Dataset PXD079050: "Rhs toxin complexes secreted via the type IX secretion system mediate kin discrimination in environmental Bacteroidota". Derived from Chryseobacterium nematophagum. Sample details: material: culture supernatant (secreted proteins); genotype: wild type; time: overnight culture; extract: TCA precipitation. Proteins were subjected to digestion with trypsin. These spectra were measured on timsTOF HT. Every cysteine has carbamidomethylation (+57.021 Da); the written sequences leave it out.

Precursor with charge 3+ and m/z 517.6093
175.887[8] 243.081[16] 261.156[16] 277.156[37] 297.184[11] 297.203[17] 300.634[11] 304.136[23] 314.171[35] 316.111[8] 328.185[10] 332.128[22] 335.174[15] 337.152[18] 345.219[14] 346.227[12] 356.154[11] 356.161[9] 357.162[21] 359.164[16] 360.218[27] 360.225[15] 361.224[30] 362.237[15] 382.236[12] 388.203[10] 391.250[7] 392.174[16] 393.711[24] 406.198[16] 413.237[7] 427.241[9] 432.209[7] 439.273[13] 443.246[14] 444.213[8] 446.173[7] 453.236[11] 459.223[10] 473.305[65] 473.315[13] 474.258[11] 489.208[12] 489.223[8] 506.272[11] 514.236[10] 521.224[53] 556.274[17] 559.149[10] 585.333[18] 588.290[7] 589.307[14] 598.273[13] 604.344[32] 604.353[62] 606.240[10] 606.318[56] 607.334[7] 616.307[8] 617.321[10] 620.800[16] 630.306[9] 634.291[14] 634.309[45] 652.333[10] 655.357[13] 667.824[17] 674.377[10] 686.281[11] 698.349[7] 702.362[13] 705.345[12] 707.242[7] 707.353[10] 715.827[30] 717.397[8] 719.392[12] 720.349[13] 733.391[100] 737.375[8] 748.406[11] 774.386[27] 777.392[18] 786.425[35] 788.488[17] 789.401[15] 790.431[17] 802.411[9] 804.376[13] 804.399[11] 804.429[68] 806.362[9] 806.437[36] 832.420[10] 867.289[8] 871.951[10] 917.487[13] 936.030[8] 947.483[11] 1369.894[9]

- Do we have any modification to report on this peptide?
  Negative.

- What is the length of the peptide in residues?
  13 residues.

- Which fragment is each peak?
  261.16 -> y2 +NK; 360.23 -> y3 +V; 473.31 -> y4 +L; 604.35 -> y5 +M; 733.39 -> y6 +E; 804.43 -> y7 +A; 277.16 -> b2 +YI; 406.20 -> b3 +E; 521.22 -> b4 +D; 634.31 -> b5 +L; 786.43 -> y7-H2O; 393.71 -> y7-H2O++; 606.32 -> a5; 314.17 -> internal-LAE; 332.13 -> internal-AEM; 413.24 -> internal-DLLA

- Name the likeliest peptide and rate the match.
  YIEDLLAEMLVNK
ID confidence: very high, 99%

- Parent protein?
  ATP-dependent Clp protease ATP-binding subunit (D1631_03040, A0A3M7LEQ3), residues 796 to 808.